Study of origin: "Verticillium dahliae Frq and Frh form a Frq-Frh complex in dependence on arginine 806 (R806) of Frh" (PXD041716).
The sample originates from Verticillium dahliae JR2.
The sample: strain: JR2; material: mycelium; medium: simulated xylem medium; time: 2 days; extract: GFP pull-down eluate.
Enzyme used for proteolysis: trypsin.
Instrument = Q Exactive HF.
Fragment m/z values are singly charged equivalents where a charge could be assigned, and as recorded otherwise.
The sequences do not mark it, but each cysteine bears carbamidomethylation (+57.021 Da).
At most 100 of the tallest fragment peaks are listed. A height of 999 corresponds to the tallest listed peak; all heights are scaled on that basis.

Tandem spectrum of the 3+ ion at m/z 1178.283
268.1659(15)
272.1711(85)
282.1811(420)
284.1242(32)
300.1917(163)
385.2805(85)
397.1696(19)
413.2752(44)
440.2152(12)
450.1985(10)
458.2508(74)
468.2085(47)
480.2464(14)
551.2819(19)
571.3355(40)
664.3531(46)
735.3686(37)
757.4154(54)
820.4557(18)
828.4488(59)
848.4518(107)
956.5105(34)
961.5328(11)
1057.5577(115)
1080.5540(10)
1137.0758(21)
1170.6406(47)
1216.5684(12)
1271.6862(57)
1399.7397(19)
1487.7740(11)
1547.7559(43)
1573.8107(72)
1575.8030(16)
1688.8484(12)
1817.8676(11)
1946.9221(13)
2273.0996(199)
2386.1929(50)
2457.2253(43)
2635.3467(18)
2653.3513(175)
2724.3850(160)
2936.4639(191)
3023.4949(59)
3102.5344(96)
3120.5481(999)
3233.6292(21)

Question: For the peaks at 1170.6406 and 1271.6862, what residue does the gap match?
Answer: With a residue mass of 101.0477, threonine (T) matches the gap of 101.0456.

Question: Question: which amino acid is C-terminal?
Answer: Arginine (R).

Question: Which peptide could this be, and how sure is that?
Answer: LSVIPSPDAPVALPTKEEDSSQTITQAWLWPR, probability 99%

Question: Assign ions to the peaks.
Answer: 272.1711 (y2 +PR); 458.2508 (y3 +W); 571.3355 (y4 +L); 757.4154 (y5 +W); 828.4488 (y6 +A); 956.5105 (y7 +Q); 1057.5577 (y8 +T); 1170.6406 (y9 +I); 1271.6862 (y10 +T); 1399.7397 (y11 +Q); 1573.8107 (y13 +SS); 1688.8484 (y14 +D); 1817.8676 (y15 +E); 1946.9221 (y16 +E); 2273.0996 (y19 +PTK); 1137.0758 (y19^2); 2386.1929 (y20 +L); 2457.2253 (y21 +A); 2653.3513 (y23 +PV); 2724.3850 (y24 +A); 2936.4639 (y26 +PD); 3023.4949 (y27 +S); 3120.5481 (y28 +P); 3233.6292 (y29 +I); 300.1917 (b3 +LSV); 413.2752 (b4 +I); 735.3686 (y12-NH3^2); 2635.3467 (y23-H2O); 3102.5344 (y28-H2O); 282.1811 (b3-H2O); 385.2805 (a4); 268.1659 (int. APV); 284.1242 (int. PDA); 397.1696 (int. PSPD); 468.2085 (int. PSPDA); 480.2464 (int. PDAPV); 551.2819 (int. PDAPVA)

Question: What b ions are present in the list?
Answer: b3 and b4.

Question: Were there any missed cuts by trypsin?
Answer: Total missed: 1 (after K16).